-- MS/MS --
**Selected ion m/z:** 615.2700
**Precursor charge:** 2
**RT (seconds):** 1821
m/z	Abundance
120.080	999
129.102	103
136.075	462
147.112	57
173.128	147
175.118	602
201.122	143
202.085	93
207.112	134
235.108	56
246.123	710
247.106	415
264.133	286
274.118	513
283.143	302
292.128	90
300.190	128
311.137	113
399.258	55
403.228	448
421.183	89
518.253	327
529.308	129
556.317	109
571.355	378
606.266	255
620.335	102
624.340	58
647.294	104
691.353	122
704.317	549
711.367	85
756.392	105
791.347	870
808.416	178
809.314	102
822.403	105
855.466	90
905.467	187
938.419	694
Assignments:
* 175.118 = y1 +R
* 403.228 = y3 +LD
* 518.253 = y4 +D
* 647.294 = y5 +E
* 704.317 = y6 +G
* 791.347 = y7 +S
* 938.419 = y8 +F
* 292.128 = b2 +QY
* 274.118 = b2-H2O
* 421.183 = b3-H2O
* 264.133 = a2
* 606.266 = p-H2O 2+
* 207.112 = FS-CO internal
* 235.108 = FS internal
* 283.143 = YF-CO internal
* 311.137 = YF internal
* 120.080 = F immonium
* 136.075 = Y immonium
Likeliest peptide: QYFSGEDLDR
Probability: 0.99
Other possibilities: none
Modifications: none | Chemical formula: C53H76N14O20 | Calculated monoisotopic mass: 1228.5360 Da | Precursor mass error: -8.6 ppm | Matched intensity: 66% | Bond coverage: 7 of 9 | Species: Homo sapiens | Precursor neutral mass: 1228.525 Da | Order not fixed by the main ion series: Q1-Y2, L8-D9

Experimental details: The biological source of the sample is Homo sapiens. Fragmentation method: HCD.